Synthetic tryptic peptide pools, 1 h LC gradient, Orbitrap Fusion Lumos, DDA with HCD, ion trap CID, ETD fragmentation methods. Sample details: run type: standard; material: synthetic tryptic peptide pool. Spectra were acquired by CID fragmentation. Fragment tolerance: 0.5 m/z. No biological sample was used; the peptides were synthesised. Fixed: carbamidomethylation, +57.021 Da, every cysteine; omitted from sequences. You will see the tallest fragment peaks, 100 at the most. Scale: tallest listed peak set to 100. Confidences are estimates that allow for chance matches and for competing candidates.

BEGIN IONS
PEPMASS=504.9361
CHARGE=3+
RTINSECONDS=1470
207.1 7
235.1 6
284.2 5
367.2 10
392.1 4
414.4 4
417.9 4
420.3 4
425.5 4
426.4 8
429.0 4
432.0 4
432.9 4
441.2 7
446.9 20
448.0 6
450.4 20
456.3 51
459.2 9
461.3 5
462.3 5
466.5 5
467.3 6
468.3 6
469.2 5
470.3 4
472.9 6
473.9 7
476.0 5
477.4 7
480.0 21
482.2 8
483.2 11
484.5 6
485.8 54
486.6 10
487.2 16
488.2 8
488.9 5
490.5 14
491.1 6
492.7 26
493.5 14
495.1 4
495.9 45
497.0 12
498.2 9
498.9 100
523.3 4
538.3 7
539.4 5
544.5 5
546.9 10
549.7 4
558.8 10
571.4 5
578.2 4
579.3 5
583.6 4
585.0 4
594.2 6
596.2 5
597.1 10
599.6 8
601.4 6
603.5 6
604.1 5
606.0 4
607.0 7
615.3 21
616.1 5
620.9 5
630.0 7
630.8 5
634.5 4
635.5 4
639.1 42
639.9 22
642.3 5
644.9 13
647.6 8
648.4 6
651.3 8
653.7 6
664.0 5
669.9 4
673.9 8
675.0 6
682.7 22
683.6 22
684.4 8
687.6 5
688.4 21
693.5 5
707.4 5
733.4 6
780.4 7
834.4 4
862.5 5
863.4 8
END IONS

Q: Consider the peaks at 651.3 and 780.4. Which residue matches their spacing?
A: Here the gap is 129.1, a match for glutamate (E) with its residue mass of 129.0.

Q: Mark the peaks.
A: 367.2 y7²⁺ | 456.3 b12³⁺ | 459.2 b8²⁺ | 468.3 y5 | 498.9 parent-H2O³⁺ | 538.3 b5 | 558.8 b10²⁺ | 615.3 b11²⁺ | 644.9 y12²⁺ | 651.3 b6 | 688.4 y13²⁺ | 733.4 y7 | 780.4 b7 | 862.5 y8

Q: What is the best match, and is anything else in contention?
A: HSSLLIEHQALHAG
ID confidence: very strong, 99%

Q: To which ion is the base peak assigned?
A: Ion parent-H2O³⁺ is the peak at m/z 498.9: the whole peptide after loss of water.

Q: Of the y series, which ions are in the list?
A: y5, y7, y8, y12 and y13.